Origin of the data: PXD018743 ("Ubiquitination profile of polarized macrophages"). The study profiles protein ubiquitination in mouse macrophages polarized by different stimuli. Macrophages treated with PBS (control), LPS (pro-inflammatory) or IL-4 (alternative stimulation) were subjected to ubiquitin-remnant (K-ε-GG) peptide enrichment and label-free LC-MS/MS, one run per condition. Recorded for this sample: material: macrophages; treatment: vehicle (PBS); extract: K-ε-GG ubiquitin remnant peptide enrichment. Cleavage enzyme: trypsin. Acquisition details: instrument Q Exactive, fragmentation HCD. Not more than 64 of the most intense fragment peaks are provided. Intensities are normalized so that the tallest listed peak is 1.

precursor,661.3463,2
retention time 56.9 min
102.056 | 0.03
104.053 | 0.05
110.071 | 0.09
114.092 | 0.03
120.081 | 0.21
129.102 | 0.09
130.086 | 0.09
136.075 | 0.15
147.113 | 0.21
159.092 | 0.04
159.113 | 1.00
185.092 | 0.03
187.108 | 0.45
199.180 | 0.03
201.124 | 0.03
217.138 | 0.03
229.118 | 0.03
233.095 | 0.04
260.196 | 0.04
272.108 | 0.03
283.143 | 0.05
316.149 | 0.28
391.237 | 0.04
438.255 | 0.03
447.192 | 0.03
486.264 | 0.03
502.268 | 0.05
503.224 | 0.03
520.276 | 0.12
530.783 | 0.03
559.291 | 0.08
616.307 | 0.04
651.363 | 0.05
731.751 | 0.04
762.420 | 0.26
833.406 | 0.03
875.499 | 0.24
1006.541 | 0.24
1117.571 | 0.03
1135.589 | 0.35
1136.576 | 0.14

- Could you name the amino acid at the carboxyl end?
  Lysine (K)

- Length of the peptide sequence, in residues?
  It has 10 residues.

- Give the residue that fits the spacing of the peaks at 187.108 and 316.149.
  For a gap of 129.041, the match is glutamate (E), with residue mass 129.043.

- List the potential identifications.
  SVEMLK(+114.04)EMIK (confident)

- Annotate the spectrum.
  102.056 [immonium E]; 104.053 [immonium M]; 129.102 [y1-18]; 130.086 [y1-17]; 147.113 [y1]; 159.113 [a2]; 187.108 [b2]; 201.124 [int. VE-28]; 229.118 [int. VE]; 260.196 [y2]; 316.149 [b3]; 391.237 [y3]; 438.255 [y6^2]; 447.192 [b4]; 502.268 [y4-18]; 503.224 [int. K(+114.04)EM]; 520.276 [y4]; 559.291 [y8-18^2]; 616.307 [int. EMLK(+114.04)]; 762.420 [y5]; 875.499 [y6]; 1006.541 [y7]; 1117.571 [y8-18]; 1135.589 [y8]